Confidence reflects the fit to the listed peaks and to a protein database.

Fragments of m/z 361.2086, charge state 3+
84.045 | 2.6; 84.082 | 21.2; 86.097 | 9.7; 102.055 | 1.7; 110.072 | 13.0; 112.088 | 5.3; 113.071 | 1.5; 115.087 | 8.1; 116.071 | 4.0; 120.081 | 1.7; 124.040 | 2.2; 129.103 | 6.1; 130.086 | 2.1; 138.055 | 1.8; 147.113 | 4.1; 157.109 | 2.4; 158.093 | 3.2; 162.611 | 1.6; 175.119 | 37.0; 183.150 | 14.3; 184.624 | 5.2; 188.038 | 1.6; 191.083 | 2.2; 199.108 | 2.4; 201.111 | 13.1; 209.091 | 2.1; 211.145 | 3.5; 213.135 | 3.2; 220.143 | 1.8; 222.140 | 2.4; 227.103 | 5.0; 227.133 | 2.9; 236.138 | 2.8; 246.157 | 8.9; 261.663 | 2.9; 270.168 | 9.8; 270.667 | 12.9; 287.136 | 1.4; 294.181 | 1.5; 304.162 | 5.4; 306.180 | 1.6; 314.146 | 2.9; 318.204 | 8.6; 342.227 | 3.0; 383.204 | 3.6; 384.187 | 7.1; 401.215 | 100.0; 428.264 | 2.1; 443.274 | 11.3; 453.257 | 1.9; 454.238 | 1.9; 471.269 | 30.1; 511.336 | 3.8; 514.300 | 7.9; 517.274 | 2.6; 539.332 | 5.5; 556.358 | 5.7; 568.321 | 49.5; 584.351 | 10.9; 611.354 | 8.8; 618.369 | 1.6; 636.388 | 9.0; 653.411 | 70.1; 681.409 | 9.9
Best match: RKGEPLPER (99%)
Modified residues: none
Error: -0.0 ppm
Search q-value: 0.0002
Organism: Streptomyces rimosus
Precursor neutral mass: 1080.604 Da
Residues the ladder does not order: R1-G3
Marked peaks: 84.045 is Imm-E-H2O, 84.082 is Imm-K-NH3, 86.097 is Imm-L/I, 102.055 is Imm-E, 112.088 is Imm-R-NH3, 157.109 is y1-H2O+, 158.093 is y1-NH3+, 162.611 is b3-H2O++, 175.119 is y1+, 183.150 is int PL-CO, 199.108 is int EP-CO, 201.111 is y3++, 209.091 is int EP-H2O, 211.145 is int PL, 227.103 is int EP, 227.133 is b4-H2O++, 236.138 is b4++, 287.136 is y2-NH3+, 304.162 is y2+, 306.180 is y5++, 342.227 is b3+, 383.204 is y3-H2O+, 384.187 is y3-NH3+, 401.215 is y3+, 443.274 is a4+, 453.257 is b4-H2O+, 454.238 is b4-NH3+, 471.269 is b4+, 514.300 is y4+, 568.321 is b5+, 611.354 is y5+, 653.411 is a6+, 681.409 is b6+

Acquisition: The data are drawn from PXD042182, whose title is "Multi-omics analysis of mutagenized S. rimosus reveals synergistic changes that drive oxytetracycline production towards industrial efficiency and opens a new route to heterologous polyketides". Taxon: Streptomyces rimosus subsp. rimosus. Sample conditions: material: cells. Cleavage enzyme: trypsin. What were the spectra measured on? Q Exactive HF. Where isotope peaks gave a fragment's charge, it was converted to its singly charged m/z.